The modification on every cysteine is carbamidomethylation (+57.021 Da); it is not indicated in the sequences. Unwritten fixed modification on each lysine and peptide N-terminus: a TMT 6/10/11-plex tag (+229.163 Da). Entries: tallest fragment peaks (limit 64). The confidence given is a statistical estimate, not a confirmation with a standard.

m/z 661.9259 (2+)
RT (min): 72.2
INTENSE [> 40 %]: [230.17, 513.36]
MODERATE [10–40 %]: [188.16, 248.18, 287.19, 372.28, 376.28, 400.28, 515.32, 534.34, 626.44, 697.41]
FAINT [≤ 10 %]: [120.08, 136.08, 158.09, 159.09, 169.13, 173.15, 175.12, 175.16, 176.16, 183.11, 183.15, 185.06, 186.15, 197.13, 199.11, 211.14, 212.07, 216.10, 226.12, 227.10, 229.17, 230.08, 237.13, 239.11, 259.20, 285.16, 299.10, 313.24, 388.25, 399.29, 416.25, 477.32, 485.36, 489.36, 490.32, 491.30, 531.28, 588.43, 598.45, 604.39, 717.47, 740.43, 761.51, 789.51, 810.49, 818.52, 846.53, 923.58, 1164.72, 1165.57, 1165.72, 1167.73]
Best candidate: GILLYGTK (99%)
Modifications: only the fixed ones | Formula: C57[13C]8H109N11[15N]2O15 | Monoisotopic mass: 1321.8375 Da | Precursor error: -0.2 ppm | Explained intensity: 66% | Bonds covered: 7 of 7 | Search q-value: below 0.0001 | Protein: Very long-chain specific acyl-CoA dehydrogenase, mitochondrial (Acadvl, P50544) | Species: Mus musculus | Measured neutral mass: 1321.837 Da | Order taken from the database: none
Ions assigned:
376.28	y1
477.32	y2
534.34	y3
697.41	y4
810.49	y5
923.58	y6
287.19	b1
400.28	b2
513.36	b3
626.44	b4
789.51	b5
846.53	b6
259.20	a1
372.28	a2
485.36	a3
598.45	a4
761.51	a5
136.08	imm Y
230.17	tag ion

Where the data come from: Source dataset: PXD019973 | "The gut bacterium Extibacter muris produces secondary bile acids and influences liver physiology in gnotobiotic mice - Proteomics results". The origin of the sample is Mus musculus. Proteins were cut into peptides with trypsin. Acquisition was done on Q Exactive HF.